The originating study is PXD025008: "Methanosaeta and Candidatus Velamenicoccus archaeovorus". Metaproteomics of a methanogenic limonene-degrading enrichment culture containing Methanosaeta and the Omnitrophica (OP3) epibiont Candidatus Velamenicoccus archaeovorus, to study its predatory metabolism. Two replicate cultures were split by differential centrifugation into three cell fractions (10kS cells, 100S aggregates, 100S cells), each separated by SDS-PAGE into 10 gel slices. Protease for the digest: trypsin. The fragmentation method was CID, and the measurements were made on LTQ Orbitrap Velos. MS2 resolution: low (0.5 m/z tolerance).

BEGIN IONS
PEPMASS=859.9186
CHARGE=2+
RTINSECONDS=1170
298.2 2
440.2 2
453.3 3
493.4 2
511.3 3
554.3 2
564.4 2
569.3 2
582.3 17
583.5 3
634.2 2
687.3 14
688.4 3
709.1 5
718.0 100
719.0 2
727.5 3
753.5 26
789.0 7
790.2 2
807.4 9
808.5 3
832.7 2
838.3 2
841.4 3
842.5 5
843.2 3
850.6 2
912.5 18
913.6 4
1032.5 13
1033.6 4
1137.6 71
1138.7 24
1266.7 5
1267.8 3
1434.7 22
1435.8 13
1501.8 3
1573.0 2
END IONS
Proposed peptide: AAAAPAEPQPQPQEDAK [99%]
Formula: C73H115N21O27 | Calculated monoisotopic mass: 1717.8271 Da | Explained intensity: 90% | Bonds covered: 8 of 16 | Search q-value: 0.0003 | Measured neutral mass: 1717.823 Da | Order taken from the database: P5-A6, P8-Q9, P10-Q11, P12-D15, A16-K17
Fragment annotation: 453.3 (b6), 554.3 (a7), 564.4 (b7-H2O), 569.3 (y10 2+), 582.3 (b7), 687.3 (y6), 688.4 (y6 13C), 718.0 (y13 2+), 753.5 (y14 2+), 789.0 (y15 2+), 807.4 (b9), 808.5 (b9 13C), 912.5 (y8), 913.6 (y8 13C), 1032.5 (b11), 1033.6 (b11 13C), 1137.6 (y10), 1138.7 (y10 13C), 1266.7 (y11), 1267.8 (y11 13C), 1434.7 (y13), 1435.8 (y13 13C), 1501.8 (b15)